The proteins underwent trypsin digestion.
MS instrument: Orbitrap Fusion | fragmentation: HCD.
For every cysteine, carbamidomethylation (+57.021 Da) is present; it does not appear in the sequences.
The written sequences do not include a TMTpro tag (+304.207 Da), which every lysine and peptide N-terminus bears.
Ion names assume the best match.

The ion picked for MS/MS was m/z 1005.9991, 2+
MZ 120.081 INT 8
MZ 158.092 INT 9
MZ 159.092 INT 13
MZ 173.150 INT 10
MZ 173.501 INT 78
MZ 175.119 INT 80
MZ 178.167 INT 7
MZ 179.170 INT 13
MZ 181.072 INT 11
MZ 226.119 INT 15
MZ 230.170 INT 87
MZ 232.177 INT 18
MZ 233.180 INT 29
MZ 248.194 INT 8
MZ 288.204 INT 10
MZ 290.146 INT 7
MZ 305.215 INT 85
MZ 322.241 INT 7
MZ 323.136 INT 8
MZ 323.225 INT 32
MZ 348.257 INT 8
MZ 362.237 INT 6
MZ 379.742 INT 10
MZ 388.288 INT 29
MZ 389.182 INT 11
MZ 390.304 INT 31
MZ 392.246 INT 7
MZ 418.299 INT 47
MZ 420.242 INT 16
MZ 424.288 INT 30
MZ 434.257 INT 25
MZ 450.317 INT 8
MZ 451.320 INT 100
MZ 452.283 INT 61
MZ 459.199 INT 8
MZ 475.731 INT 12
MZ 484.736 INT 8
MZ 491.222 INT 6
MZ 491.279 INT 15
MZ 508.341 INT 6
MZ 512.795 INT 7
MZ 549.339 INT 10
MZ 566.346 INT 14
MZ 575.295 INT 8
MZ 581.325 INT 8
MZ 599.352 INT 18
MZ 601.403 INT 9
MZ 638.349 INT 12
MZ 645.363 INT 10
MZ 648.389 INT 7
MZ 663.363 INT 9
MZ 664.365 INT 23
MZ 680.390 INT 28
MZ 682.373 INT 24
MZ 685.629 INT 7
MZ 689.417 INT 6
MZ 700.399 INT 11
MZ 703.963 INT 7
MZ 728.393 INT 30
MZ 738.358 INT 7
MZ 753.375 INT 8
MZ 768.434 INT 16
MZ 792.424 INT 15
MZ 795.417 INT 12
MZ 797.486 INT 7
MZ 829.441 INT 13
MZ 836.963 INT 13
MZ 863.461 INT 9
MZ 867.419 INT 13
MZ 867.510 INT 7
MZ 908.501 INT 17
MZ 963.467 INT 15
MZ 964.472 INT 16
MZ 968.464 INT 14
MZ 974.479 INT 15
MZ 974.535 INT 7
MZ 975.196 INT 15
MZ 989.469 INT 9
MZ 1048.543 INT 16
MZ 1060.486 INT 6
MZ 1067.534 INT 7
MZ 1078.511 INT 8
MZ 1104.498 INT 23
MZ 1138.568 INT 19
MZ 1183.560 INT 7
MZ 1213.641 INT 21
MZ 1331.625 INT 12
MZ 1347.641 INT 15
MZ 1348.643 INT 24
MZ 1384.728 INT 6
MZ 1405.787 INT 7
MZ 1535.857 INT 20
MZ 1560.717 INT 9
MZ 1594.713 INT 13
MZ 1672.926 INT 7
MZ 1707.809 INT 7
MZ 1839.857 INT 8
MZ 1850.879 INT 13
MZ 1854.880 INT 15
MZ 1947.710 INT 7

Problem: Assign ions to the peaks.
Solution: 175.119: y1 +R, 290.146: y2 +D, 575.295: y4 +VW, 738.358: y5 +Y, 963.467: y7 +PQ, 1347.641: y11, 418.299: b1 +I, 549.339: b2 +M, 664.365: b3 +D, 792.424: b4 +Q, 863.461: b5 +A, 1048.543: b7 +AN, 158.092: y1-NH3, 459.199: y3-NH3, 1060.486: y8-NH3, 390.304: a1, 159.092: imm(W), 305.215: whole tag, 964.472: y7 M+1, 1348.643: y11 M+1

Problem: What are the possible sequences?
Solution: IMDQAANPQYVWDR [0.90]
Probably co-isolated: FFETCDLDNDK, 2+, precursor 1006.50. Ions: 451.320: y1, 566.346: y2, 599.352: b2, 680.390: y3, 728.393: b3, 795.417: y4, 829.441: b4, 908.501: y5, 989.469: b5, 1104.498: b6, 1183.560: y7, 1560.717: y10